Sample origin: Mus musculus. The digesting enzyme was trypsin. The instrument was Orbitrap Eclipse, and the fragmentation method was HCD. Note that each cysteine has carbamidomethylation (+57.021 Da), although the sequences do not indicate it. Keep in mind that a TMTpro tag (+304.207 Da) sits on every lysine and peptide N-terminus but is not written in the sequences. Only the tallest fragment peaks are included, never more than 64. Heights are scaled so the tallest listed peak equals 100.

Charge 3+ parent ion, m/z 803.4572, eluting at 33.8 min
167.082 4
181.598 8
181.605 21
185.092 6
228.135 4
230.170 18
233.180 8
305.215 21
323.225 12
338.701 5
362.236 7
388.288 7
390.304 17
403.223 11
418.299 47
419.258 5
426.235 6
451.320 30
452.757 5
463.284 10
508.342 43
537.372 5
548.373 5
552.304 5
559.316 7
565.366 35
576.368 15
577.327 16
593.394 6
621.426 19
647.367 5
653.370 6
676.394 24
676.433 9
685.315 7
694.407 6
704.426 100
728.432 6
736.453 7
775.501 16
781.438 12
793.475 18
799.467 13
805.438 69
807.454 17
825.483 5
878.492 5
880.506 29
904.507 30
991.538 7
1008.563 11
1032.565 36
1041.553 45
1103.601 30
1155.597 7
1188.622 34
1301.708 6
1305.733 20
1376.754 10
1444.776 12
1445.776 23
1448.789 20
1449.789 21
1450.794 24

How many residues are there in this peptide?
19 residues.

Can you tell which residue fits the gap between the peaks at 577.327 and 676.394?
Spacing 99.067 -> valine (V), residue mass 99.068.

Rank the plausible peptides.
GAGSVEVQAPSLQSGDIGK
Chance of being right: 0.90

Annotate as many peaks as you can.
y(1) = 451.32, y(2) = 508.34, y(3) = 621.43, y(4) = 736.45, y(5) = 793.48, y(6) = 880.51, y(7) = 1008.56, y(10) = 1305.73, y(10)++ = 653.37, b(1) = 362.24, b(4) = 577.33, b(5) = 676.39, b(6) = 805.44, b(7) = 904.51, b(8) = 1032.57, b(9) = 1103.60, y(7)-NH3 = 991.54, b(4)-H2O = 559.32, int PSLQ = 426.24, intact tag = 305.22

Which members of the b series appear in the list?
b1, b4, b5, b6, b7, b8 and b9.